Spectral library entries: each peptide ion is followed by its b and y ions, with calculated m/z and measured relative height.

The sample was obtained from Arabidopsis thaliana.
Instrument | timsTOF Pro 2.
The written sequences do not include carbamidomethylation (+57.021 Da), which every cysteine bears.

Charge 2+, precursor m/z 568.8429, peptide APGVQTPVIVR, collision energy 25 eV
[486.340, 100] [y4],
[583.393, 99] [y5],
[325.187, 93] [b4],
[684.440, 79] [y6],
[453.246, 76] [b5],
[226.119, 74] [b3],
[812.499, 42] [y7],
[968.589, 34] [y9]

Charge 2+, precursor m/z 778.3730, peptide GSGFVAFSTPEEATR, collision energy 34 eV
[890.421, 100] [y8],
[854.404, 89] [b9],
[753.357, 87] [b8],
[349.151, 69] [b4],
[448.219, 69] [b5],
[1037.490, 66] [y9],
[519.256, 65] [b6],
[702.342, 62] [y6],
[803.389, 54] [y7],
[1207.595, 48] [y11],
[666.325, 44] [b7],
[1108.527, 17] [y10]

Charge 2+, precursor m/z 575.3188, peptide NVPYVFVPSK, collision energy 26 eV
[331.198, 100] [y3],
[430.266, 97] [y4],
[676.403, 91] [y6],
[720.372, 85] [b6],
[839.466, 85] [y7],
[936.519, 72] [y8],
[577.334, 36] [y5]

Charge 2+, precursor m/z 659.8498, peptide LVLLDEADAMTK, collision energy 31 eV
[326.244, 100] [b3],
[765.345, 89] [y7],
[993.456, 76] [y9],
[565.265, 76] [y5],
[880.372, 64] [y8],
[379.201, 62] [y3],
[636.302, 49] [y6],
[554.355, 29] [b5],
[439.328, 29] [b4],
[1106.540, 25] [y10]

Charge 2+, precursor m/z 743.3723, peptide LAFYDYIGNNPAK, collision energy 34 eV
[1154.548, 100] [y10],
[991.484, 99] [y9],
[600.310, 80] [y6],
[713.394, 67] [y7],
[429.246, 63] [y4],
[1057.499, 42] [b9],
[876.457, 31] [y8],
[773.350, 18] [b6]

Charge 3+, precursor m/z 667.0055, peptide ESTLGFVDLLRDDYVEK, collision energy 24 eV
[784.901, 100] [y13^2],
[633.322, 70] [y10^2],
[756.391, 56] [y12^2],
[488.235, 54] [b5],
[318.130, 46] [b3],
[935.483, 43] [y16^2],
[682.856, 38] [y11^2],
[538.287, 38] [y4],
[891.967, 36] [y15^2],
[841.443, 35] [y14^2],
[431.214, 34] [b4],
[519.267, 32] [y8^2]

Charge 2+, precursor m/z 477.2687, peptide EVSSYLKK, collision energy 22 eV
[725.419, 100] [y6],
[638.387, 95] [y5],
[551.355, 68] [y4],
[807.425, 52] [b7],
[388.292, 46] [y3],
[824.488, 40] [y7]

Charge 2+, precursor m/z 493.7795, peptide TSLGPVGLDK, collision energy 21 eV
[685.388, 100] [y7],
[628.366, 78] [y6],
[432.245, 73] [y4],
[798.472, 58] [y8],
[612.335, 54] [b7],
[885.504, 52] [y9]

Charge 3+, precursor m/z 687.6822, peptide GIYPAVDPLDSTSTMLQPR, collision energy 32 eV
[644.355, 100] [y5],
[864.435, 79] [y16^2],
[502.266, 73] [b5],
[513.314, 71] [y4],
[400.230, 68] [y3],
[1345.678, 49] [y12],
[431.229, 48] [b4],
[730.856, 47] [y13^2],
[933.482, 45] [y8],
[272.172, 44] [y2],
[745.403, 37] [y6],
[832.435, 34] [y7],
[601.334, 33] [b6],
[1229.605, 28] [b12],
[1020.514, 28] [y9],
[334.176, 25] [b3],
[1559.773, 5] [y14]